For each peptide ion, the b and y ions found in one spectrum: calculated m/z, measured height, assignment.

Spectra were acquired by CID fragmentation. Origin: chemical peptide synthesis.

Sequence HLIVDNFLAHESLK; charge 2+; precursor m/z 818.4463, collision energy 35
251.150;29 = b2
260.197;1 = y2
347.229;15 = y3
364.234;19 = b3
399.229;1 = y7²⁺
420.224;1 = b7²⁺
463.303;14 = b4
476.271;11 = y4
512.285;1 = b9²⁺
529.785;1 = y9²⁺
578.330;29 = b5
580.814;5 = b10²⁺
587.299;1 = y10²⁺
613.330;22 = y5
636.833;3 = y11²⁺
645.336;12 = b11²⁺
684.367;31 = y6
688.852;27 = b12²⁺
692.373;6 = b6
693.375;24 = y12²⁺
745.394;9 = b13²⁺
749.917;41 = y13²⁺
797.452;19 = y7
839.441;12 = b7
944.520;12 = y8
952.525;17 = b8
1023.562;21 = b9
1058.563;50 = y9
1160.621;12 = b10
1173.590;46 = y10
1272.658;77 = y11
1289.664;16 = b11
1376.696;3 = b12
1385.742;100 = y12
1489.780;2 = b13
1498.826;7 = y13

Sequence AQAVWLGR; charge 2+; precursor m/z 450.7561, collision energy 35
175.119;1 = y1
200.103;37 = b2
232.140;9 = y2
266.156;1 = y4²⁺
271.140;26 = b3
315.690;1 = y5²⁺
345.224;11 = y3
351.208;1 = y6²⁺
370.208;24 = b4
415.238;5 = y7²⁺
531.304;57 = y4
556.288;6 = b5
630.372;36 = y5
669.372;7 = b6
701.409;100 = y6
726.393;1 = b7

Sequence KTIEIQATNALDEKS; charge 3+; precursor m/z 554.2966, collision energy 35
172.121;1 = b3²⁺
182.097;1 = y3²⁺
230.150;1 = b2
234.145;5 = y2
293.184;1 = b5²⁺
296.153;2 = y5²⁺
331.671;1 = y6²⁺
343.234;2 = b3
357.213;6 = b6²⁺
363.187;8 = y3
388.693;4 = y7²⁺
392.732;8 = b7²⁺
439.217;5 = y8²⁺
443.256;15 = b8²⁺
472.277;5 = b4
474.735;7 = y9²⁺
478.214;24 = y4
500.277;14 = b9²⁺
535.796;100 = b10²⁺
538.765;11 = y10²⁺
585.361;13 = b5
591.298;24 = y5
592.338;23 = b11²⁺
595.307;2 = y11²⁺
649.851;14 = b12²⁺
662.336;12 = y6
713.419;10 = b6
714.372;23 = b13²⁺
716.370;2 = y13²⁺
766.894;4 = y14²⁺
776.378;15 = y7
778.420;41 = b14²⁺
784.456;7 = b7
877.426;4 = y8
885.504;3 = b8
948.463;5 = y9
999.547;1 = b9
1070.584;2 = b10
1076.522;1 = y10
1183.668;1 = b11
1298.695;1 = b12
1427.738;1 = b13

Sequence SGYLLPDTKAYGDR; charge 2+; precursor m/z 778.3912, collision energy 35
290.146;1 = y2
308.124;12 = b3
347.167;1 = y3
405.709;1 = y7²⁺
421.208;12 = b4
463.222;1 = y8²⁺
488.261;2 = b9²⁺
510.231;3 = y4
511.749;6 = y9²⁺
534.292;10 = b5
568.291;9 = y10²⁺
581.268;5 = y5
605.311;1 = b11²⁺
624.833;6 = y11²⁺
631.345;1 = b6
691.335;1 = b13²⁺
706.364;4 = y12²⁺
709.363;2 = y6
746.372;3 = b7
810.410;10 = y7
847.420;1 = b8
925.437;3 = y8
975.515;1 = b9
1022.490;100 = y9
1046.552;2 = b10
1135.574;10 = y10
1209.615;1 = b11
1248.658;1 = y11
1266.636;1 = b12
1381.663;4 = b13

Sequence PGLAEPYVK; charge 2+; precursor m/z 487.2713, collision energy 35
147.113;7 = y1
155.081;28 = b2
246.181;7 = y2
268.166;36 = b3
339.203;20 = b4
353.692;1 = y6²⁺
409.245;6 = y3
410.234;6 = y7²⁺
438.745;1 = y8²⁺
468.245;39 = b5
506.297;75 = y4
565.298;2 = b6
635.340;40 = y5
706.377;100 = y6
728.361;15 = b7
819.461;52 = y7
827.430;28 = b8
876.483;67 = y8